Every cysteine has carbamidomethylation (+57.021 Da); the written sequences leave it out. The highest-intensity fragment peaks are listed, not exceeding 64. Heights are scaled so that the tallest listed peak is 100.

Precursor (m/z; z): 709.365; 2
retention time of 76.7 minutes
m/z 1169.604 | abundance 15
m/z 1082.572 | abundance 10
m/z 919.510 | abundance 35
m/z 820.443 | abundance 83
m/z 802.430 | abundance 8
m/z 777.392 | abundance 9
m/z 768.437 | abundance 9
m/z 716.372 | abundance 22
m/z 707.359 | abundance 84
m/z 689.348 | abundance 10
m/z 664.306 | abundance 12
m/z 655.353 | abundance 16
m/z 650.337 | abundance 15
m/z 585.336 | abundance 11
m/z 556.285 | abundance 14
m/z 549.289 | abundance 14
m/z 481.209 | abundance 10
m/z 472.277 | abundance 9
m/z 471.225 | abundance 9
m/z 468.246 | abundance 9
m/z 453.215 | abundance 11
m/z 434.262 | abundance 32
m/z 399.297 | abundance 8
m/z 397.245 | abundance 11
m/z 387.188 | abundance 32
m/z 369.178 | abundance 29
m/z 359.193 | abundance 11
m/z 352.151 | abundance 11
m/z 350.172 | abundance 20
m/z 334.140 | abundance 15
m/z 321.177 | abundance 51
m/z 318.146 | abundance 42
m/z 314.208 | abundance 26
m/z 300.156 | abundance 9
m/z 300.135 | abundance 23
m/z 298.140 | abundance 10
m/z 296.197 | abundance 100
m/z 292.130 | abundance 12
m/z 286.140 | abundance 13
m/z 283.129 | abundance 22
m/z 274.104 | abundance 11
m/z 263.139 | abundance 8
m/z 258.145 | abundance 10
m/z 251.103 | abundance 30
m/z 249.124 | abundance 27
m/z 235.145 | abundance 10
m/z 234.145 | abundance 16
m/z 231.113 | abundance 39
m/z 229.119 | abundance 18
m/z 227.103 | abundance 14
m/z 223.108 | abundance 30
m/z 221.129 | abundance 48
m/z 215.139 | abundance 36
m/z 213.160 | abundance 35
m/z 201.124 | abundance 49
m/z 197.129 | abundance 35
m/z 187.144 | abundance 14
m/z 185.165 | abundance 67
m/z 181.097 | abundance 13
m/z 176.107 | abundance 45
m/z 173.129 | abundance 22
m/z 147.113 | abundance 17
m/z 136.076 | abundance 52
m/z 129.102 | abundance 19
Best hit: FTSYVIGTDISSK - 0.99
Modifications: none | Formula: C64H100N14O22 | Monoisotopic mass: 1416.7137 Da | Intensity explained: 46% | Bond coverage: 11 of 12 | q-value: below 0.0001 | From protein: Methyltransferase domain protein (HMPREF0397_0765, D5RC30) | Species: Fusobacterium nucleatum | Precursor neutral mass: 1416.715 Da | Residues whose order the peaks leave open: F1-T2
Peak labels: 129.102 [y1-H2O], 136.076 [imm(Y)], 147.113 [y1], 221.129 [a2], 231.113 [b2-H2O], 234.145 [y2], 249.124 [b2], 274.104 [internal GTD], 318.146 [b3-H2O], 321.177 [y3], 334.140 [internal TSY-H2O], 350.172 [internal SYV], 352.151 [internal TSY], 387.188 [internal IGTD], 434.262 [y4], 481.209 [b4-H2O], 549.289 [y5], 650.337 [y6], 689.348 [y7-H2O], 707.359 [y7], 802.430 [y8-H2O], 820.443 [y8], 919.510 [y9], 1082.572 [y10], 1169.604 [y11]

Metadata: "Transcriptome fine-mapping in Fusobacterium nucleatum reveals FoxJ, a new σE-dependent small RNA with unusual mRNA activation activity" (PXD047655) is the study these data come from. The sample derives from Fusobacterium nucleatum subsp. nucleatum ATCC 23726. Digest: trypsin. Instrument used: Orbitrap Fusion. Fragmentation used: HCD.